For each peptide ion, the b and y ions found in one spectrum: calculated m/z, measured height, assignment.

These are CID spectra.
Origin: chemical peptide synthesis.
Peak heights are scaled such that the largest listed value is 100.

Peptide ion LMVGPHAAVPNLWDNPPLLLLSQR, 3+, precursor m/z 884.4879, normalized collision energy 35
303.178: 11 "y2" / 390.210: 22 "y3" / 401.222: 1 "b4" / 421.777: 3 "y7++" / 438.742: 2 "b9++" / 470.303: 4 "y8++"
487.268: 2 "b10++" / 498.274: 1 "b5" / 503.294: 27 "y4" / 518.829: 100 "y9++" / 544.289: 5 "b11++" / 575.851: 18 "y10++"
600.832: 28 "b12++" / 616.378: 33 "y5" / 633.364: 5 "y11++" / 635.333: 2 "b6" / 693.871: 34 "b13++" / 706.370: 13 "b7"
726.404: 14 "y12++" / 729.462: 29 "y6" / 751.385: 28 "b14++" / 777.408: 7 "b8" / 782.946: 7 "y13++" / 808.406: 85 "b15++"
839.967: 9 "y14++" / 842.546: 15 "y7" / 856.932: 49 "b16++" / 876.476: 52 "b9" / 888.494: 1 "y15++" / 938.028: 2 "y16++"
939.599: 58 "y8" / 962.001: 21 "b18++" / 973.529: 3 "b10" / 1018.543: 37 "b19++" / 1036.651: 95 "y9" / 1075.085: 36 "b20++"
1077.595: 1 "y19++" / 1087.572: 9 "b11" / 1131.627: 34 "b21++" / 1150.694: 30 "y10" / 1154.632: 5 "y21++" / 1175.143: 18 "b22++"
1200.656: 22 "b12" / 1204.166: 5 "y22++" / 1239.172: 10 "b23++" / 1265.721: 24 "y11" / 1386.735: 6 "b13" / 1451.801: 5 "y12"
1501.762: 10 "b14" / 1615.805: 26 "b15"

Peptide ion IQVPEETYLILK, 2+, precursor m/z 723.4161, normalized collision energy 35
242.150: 22 "b2" / 341.218: 24 "b3" / 553.311: 4 "y9++" / 602.845: 20 "y10++" / 666.874: 2 "y11++" / 750.476: 1 "y6"
1008.561: 1 "y8" / 1105.614: 100 "y9" / 1186.635: 2 "b10" / 1204.682: 29 "y10"

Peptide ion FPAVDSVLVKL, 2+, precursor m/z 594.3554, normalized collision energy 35
245.128: 12 "b2" / 260.197: 29 "y2" / 316.166: 11 "b3" / 359.265: 8 "y3" / 387.242: 10 "y7++" / 415.234: 13 "b4"
472.349: 13 "y4" / 520.821: 100 "y10++" / 528.808: 72 "b10++" / 530.261: 14 "b5" / 571.418: 7 "y5" / 658.450: 14 "y6"
716.361: 6 "b7" / 773.477: 33 "y7" / 829.445: 16 "b8" / 872.545: 20 "y8" / 928.514: 43 "b9" / 943.582: 42 "y9"
1040.635: 6 "y10" / 1056.609: 6 "b10"

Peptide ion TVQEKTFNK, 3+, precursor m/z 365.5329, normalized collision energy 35
147.113: 3 "y1" / 201.123: 20 "b2" / 255.140: 2 "y4++" / 319.187: 1 "y5++" / 329.182: 2 "b3" / 344.187: 6 "b6++"
383.708: 5 "y6++" / 408.224: 2 "y3" / 417.721: 2 "b7++" / 447.738: 100 "y7++" / 458.225: 1 "b4" / 474.743: 8 "b8++"
497.272: 22 "y8++" / 509.272: 3 "y4"

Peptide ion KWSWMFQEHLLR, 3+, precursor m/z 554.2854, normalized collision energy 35
175.119: 2 "y1" / 269.677: 7 "y4++" / 288.203: 5 "y2" / 315.182: 2 "b2" / 398.227: 1 "y6++" / 401.287: 9 "y3"
402.214: 2 "b3" / 471.761: 8 "y7++" / 537.282: 8 "y8++" / 538.346: 15 "y4" / 588.293: 1 "b4" / 630.321: 17 "y9++"
667.389: 13 "y5" / 673.837: 52 "y10++" / 687.327: 3 "b10++" / 719.333: 7 "b5" / 743.869: 2 "b11++" / 766.877: 100 "y11++"
795.447: 8 "y6" / 866.402: 3 "b6" / 942.516: 8 "y7" / 994.460: 2 "b7" / 1073.556: 4 "y8" / 1123.503: 2 "b8"

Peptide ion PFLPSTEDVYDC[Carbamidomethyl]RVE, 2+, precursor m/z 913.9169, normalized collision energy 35
358.213: 19 "b3" / 403.230: 2 "y3" / 455.265: 2 "b4" / 542.297: 1 "b5" / 563.261: 45 "y4" / 643.345: 4 "b6"
678.288: 15 "y5" / 735.314: 54 "y12++" / 772.388: 6 "b7" / 790.856: 11 "b13++" / 791.856: 61 "y13++" / 840.390: 30 "b14++"
841.351: 36 "y6" / 865.391: 3 "y14++" / 887.415: 9 "b8" / 940.419: 18 "y7" / 986.483: 6 "b9" / 1055.446: 16 "y8"
1149.546: 5 "b10" / 1184.489: 9 "y9" / 1264.573: 20 "b11" / 1285.536: 8 "y10" / 1372.568: 6 "y11" / 1469.621: 100 "y12"
1582.705: 7 "y13"